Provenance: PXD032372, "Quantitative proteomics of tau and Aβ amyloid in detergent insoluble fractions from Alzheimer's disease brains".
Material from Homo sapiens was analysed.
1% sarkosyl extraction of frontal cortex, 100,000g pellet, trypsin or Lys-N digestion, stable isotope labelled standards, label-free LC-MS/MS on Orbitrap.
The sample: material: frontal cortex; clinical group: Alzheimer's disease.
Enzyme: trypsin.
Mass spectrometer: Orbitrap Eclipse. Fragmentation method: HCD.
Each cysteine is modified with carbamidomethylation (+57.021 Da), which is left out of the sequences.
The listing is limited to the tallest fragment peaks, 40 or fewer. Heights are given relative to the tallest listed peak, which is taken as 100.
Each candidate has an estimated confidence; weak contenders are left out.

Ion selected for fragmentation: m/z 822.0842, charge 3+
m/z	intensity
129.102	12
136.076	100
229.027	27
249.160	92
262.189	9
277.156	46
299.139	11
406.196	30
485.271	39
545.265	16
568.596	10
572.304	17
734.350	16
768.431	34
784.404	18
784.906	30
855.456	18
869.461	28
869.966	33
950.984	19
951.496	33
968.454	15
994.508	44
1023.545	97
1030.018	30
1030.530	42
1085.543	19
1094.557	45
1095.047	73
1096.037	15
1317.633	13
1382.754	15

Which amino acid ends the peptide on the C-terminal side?
Lysine [K].

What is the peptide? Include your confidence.
- YLEASYGLGQGSSKPASPVSPSGPK [confident, 99%]

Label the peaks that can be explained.
485.271 y5 | 572.304 y6 | 768.431 y8 | 855.456 y9 | 1023.545 y11 | 784.404 y17(2+) | 869.461 y19(2+) | 950.984 y20(2+) | 994.508 y21(2+) | 1030.018 y22(2+) | 1094.557 y23(2+) | 277.156 b2 | 406.196 b3 | 129.102 y1-H2O | 1085.543 y23-H2O(2+) | 249.160 a2 | 136.076 imm Y | 784.906 y17(2+) isotope | 869.966 y19(2+) isotope

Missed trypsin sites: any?
It has none.